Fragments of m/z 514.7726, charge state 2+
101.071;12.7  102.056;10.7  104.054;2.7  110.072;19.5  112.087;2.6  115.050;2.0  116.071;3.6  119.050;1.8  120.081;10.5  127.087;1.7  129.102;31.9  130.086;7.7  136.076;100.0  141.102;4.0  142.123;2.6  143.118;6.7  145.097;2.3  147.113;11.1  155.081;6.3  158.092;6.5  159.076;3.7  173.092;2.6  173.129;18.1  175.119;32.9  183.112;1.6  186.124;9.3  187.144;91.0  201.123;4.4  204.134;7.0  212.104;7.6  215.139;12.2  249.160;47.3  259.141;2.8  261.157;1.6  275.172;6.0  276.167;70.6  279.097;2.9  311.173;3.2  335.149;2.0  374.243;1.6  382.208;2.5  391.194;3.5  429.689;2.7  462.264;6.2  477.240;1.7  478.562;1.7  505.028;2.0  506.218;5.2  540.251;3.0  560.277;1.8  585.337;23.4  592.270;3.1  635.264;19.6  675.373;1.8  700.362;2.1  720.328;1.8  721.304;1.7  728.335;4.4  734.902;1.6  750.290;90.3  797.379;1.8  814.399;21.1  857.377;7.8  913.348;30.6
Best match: TINDPNVAGK
Match confidence: confident
Modifications: none
Molecular formula: C43H73N13O16
Share of listed intensity explained: 28%
Backbone bonds with an ion: 7 of 9
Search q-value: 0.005
Termini: one end was not made by the enzyme
Assigned peaks: [(129.102, "y1-H2O"), (130.086, "y1-NH3"), (147.113, "y1"), (186.124, "y2-H2O"), (187.144, "a2"), (204.134, "y2"), (215.139, "b2"), (275.172, "y3"), (311.173, "b3-H2O"), (374.243, "y4"), (382.208, "internal PNVA"), (585.337, "y6"), (700.362, "y7"), (797.379, "y8-NH3"), (814.399, "y8")]

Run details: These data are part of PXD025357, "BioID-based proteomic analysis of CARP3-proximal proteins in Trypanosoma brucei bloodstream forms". The biological material was derived from Trypanosoma brucei. Sample conditions: material: cells; time: bloodstream form. Protein digestion was performed with trypsin. Analysis was carried out on Q Exactive. Fragment m/z values are singly charged equivalents where a charge could be assigned, and as recorded otherwise.